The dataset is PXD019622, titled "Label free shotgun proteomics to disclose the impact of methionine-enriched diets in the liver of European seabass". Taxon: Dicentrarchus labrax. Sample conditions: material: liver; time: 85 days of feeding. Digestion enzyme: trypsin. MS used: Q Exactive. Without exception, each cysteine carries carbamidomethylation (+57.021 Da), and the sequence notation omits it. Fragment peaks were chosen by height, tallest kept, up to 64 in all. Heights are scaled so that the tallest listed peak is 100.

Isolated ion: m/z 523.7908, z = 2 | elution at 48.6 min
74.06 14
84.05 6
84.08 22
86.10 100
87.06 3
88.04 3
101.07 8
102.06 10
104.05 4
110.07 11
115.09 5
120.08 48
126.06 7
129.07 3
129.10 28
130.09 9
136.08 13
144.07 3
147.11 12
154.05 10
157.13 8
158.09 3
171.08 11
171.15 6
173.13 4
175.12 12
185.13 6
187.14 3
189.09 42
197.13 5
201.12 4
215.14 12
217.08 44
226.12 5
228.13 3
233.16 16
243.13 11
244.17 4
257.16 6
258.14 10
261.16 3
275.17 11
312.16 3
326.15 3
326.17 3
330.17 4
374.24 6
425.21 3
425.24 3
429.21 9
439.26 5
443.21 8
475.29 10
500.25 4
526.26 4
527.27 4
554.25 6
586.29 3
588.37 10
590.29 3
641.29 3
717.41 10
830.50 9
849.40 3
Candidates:
1. SELELTVQK (prob. 0.99)
Elemental formula: C45H79N11O17; Monoisotopic mass: 1045.5655 Da; Precursor mass error: +1.4 ppm; Bonds covered: 7 of 8; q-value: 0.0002; Organism: Dicentrarchus labrax; Precursor neutral mass: 1045.567 Da; Residues the ladder does not order: S1-E2
Peak annotations: 74.06 imm. T; 84.05 imm. E-H2O; 84.08 imm. K-NH3; 86.10 imm. L/I; 101.07 imm. Q; 102.06 imm. E; 129.10 y1-H2O; 130.09 y1-NH3; 147.11 y1; 173.13 internal TV-CO; 187.14 internal LT-CO; 189.09 a2; 197.13 internal LT-H2O; 201.12 internal TV; 215.14 internal LT; 217.08 b2; 228.13 internal VQ; 243.13 internal EL; 257.16 y2-H2O; 258.14 y2-NH3; 275.17 y2; 312.16 b3-H2O; 330.17 b3; 374.24 y3; 475.29 y4; 588.37 y5; 717.41 y6; 830.50 y7